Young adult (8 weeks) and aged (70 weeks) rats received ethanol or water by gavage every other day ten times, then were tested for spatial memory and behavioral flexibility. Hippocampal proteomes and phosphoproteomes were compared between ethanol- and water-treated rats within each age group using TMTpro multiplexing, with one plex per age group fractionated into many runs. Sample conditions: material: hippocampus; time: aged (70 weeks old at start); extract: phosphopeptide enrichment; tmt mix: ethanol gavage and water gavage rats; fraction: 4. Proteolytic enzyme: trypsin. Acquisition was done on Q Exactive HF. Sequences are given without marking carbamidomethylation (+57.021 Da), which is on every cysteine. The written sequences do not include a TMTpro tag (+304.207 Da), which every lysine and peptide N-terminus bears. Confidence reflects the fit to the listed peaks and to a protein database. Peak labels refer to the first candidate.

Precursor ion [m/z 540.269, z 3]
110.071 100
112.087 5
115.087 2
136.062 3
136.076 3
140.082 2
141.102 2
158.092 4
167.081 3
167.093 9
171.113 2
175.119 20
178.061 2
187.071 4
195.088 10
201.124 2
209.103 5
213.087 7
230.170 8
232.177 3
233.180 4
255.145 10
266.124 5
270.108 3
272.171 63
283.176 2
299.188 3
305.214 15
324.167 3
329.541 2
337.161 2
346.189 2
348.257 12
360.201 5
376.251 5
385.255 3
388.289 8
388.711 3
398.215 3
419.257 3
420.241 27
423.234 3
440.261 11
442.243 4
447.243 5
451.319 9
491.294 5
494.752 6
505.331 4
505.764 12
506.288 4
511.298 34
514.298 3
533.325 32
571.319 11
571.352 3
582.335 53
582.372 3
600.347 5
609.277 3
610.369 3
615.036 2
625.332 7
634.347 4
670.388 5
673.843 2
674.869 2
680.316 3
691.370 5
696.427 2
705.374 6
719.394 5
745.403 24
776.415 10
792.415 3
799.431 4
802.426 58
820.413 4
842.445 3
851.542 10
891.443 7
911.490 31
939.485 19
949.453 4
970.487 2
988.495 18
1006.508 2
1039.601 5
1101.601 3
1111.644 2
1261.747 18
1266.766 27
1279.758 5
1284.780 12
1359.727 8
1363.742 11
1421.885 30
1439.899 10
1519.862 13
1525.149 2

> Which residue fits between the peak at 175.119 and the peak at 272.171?
The residue matching the gap of 97.052 is proline (P), residue mass 97.053.

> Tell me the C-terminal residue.
Arginine, R.

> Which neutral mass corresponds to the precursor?
Computed: 1617.785 Da. Method: (m/z − 1.00728) × 3.

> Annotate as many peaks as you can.
imm(H) 110.07, imm(R-NH3) 112.09, y1-NH3 158.09, int GH-CO 167.09, int AV 171.11, y1 175.12, int GH 195.09, int HA 209.10, int PD 213.09, y2-NH3 255.15, int GHA 266.12, int PDG 270.11, y2 272.17, whole tag 305.21, int GHAA 337.16, y7-H3PO4++ 360.20, y8-H3PO4++ 388.71, b1 420.24, y4-H3PO4 440.26, y10-H3PO4++ 494.75, a2 505.33, b7++ 505.76, y5-H3PO4 511.30, b2 533.33, y6-H3PO4 582.34, y5 609.28, b10-H3PO4++ 625.33, y6 680.32, y7-H3PO4 719.39, b4 745.40, y8-H3PO4 776.42, b5 802.43, y9-H3PO4 891.44, a6 911.49, b6 939.49, y10-H3PO4 988.50

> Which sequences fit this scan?
DLPDGHAAVS[Phospho]PR
Confidence: 99%

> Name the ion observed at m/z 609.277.
m/z 609.277 = y5; the last 5 residues (AVSPR), charge 1+.